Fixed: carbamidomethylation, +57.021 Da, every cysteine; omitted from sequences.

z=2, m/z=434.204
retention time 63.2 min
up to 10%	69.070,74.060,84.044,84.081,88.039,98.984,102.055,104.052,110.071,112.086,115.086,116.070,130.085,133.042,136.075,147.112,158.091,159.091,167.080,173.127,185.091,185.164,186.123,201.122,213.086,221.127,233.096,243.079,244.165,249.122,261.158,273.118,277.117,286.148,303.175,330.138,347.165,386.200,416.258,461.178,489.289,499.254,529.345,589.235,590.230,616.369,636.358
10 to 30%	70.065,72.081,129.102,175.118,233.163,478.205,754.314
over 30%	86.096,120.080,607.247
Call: IFEMGDR - near certain, 99%
Modifications: none
Calculated mass: 866.3956 Da
Matched intensity: 74%
Cleavages seen: 5 of 6
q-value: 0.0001
Protein's organism: Mytilus edulis
Stretches of unproven order: G5-D6
Assignments:
immonium E-H2O	84.044
immonium L/I	86.096
immonium D	88.039
immonium E	102.055
immonium M	104.052
immonium R-NH3	112.086
immonium F	120.080
y1-NH3	158.091
y1	175.118
a2	233.163
internal FE-CO	249.122
b2	261.158
y2-NH3	273.118
internal FE	277.117
y3-NH3	330.138
y3	347.165
y4-NH3	461.178
y4	478.205
y5-H2O	589.235
y5	607.247
y6	754.314

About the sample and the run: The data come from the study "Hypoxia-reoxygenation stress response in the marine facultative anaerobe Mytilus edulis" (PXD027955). The sample was sourced from Mytilus edulis. Recorded for this sample: material: digestive gland mitochondria; extract: phosphoprotein enrichment; treatment: normoxic control. The peptides come from proteins digested with trypsin. Analysis was carried out on Q Exactive.